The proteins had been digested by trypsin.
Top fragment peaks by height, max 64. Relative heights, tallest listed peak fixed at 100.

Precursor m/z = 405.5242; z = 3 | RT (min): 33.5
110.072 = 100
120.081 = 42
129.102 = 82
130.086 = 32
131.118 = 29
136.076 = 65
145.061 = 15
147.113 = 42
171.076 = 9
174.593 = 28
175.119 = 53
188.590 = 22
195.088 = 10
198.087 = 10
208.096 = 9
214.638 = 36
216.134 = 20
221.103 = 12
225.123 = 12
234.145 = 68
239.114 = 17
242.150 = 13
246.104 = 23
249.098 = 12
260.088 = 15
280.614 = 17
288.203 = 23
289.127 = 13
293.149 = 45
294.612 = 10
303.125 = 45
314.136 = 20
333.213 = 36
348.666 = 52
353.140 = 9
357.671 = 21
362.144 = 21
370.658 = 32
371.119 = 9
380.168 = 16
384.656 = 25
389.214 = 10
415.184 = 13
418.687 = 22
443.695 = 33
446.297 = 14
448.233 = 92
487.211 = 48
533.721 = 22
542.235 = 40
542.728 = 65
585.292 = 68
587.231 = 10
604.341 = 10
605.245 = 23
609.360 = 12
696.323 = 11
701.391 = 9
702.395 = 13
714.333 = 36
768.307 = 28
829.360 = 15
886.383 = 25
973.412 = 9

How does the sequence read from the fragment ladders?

Precursor m/z = 405.5242, charge = 3+, neutral mass = 1213.551 Da.

y-ion series, C-terminus onward, starting at 19.018 (water plus a proton):
y1 175.119: +156.101 = R
y2 288.203: +113.084 = L/I
y3 448.233: +160.030 = C(+57.02)
y4 585.292: +137.059 = H
y5 714.333: +129.041 = E
y6 829.360: +115.027 = D
y7 886.383: +57.023 = G
y8 973.412: +87.029 = S
Interval from the last y ion to the full peptide (MH+): 241.15 = possibly L/I + Q

Putting the steps together: {241.15}SGDEHC[+57.0215]LR. This is not a full sequence. L stands for leucine or isoleucine, which have the same mass.

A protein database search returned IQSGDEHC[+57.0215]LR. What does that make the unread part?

The gap of 241.15 is IQ, calculated 241.143.
The peptide's calculated mass is 1213.551 Da.

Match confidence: 0.99
Interpreted peaks: y1 at 175.119, y2 at 288.203, y3 at 448.233, y4 at 585.292, y4(2+) at 293.149, y5 at 714.333, y5(2+) at 357.671, y6 at 829.360, y6(2+) at 415.184, y7 at 886.383, y7(2+) at 443.695, y8 at 973.412, y8(2+) at 487.211, b2 at 242.150, y5-H2O at 696.323, y5-H2O(2+) at 348.666, y9-H2O(2+) at 542.235, y9-NH3(2+) at 542.728, b2-NH3 at 225.123, int SG at 145.061, int SGD at 260.088, immonium H at 110.072
Probably mixed in: HTHDNYIVSK (3+), giving y1 at 147.113, y2 at 234.145, b2 at 239.114, y3 at 333.213, y4 at 446.297, b5 at 605.245, y5 at 609.360, b6 at 768.307